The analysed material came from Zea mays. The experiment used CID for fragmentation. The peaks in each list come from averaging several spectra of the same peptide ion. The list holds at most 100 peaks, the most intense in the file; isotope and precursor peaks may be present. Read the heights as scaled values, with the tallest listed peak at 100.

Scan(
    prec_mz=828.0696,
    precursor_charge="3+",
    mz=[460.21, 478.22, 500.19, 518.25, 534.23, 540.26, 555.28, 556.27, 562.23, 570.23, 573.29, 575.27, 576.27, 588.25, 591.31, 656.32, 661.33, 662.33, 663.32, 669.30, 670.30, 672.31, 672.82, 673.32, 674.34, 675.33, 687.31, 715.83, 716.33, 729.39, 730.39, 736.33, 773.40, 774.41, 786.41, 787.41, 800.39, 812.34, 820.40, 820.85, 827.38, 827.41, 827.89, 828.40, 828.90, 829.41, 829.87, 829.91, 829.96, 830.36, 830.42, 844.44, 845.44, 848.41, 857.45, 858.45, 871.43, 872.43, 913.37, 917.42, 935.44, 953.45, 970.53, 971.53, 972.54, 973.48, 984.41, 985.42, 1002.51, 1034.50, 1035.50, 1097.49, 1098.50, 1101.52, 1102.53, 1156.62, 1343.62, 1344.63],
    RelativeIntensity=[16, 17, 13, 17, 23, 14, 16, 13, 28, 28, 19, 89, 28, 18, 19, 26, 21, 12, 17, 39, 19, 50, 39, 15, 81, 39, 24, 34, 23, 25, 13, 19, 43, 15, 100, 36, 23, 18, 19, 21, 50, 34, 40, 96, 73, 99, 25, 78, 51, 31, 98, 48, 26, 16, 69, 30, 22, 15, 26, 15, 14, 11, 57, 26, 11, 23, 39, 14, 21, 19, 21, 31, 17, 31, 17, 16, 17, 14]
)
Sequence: VNYTITSSSVSPDGTEAVVGAQDGK - 90%
Mods: none | Chemical formula: C104H168N28O42 | Theoretical neutral mass: 2481.1871 Da
Annotated peaks: 575.27 -> y6; 674.34 -> y7; 672.31 -> y14^2; 844.44 -> y9; 773.40 -> y8; 672.82 -> y14^2 iso1; 675.33 -> y7 iso1; 715.83 -> y15^2; 576.27 -> y6 iso1; 845.44 -> y9 iso1; 716.33 -> y15^2 iso1; 973.48 -> y10; 1035.50 -> b10-H2O iso1; 573.29 -> b5-H2O; 1034.50 -> b10-H2O; 591.31 -> b5; 478.22 -> b4; 1343.62 -> y14; 518.25 -> y5; 460.21 -> b4-H2O; 848.41 -> b8-H2O; 673.32 -> y14^2 iso2; 774.41 -> y8 iso1; 935.44 -> b9-H2O; 1344.63 -> y14 iso1; 500.19 -> int. PDGTE; 953.45 -> b9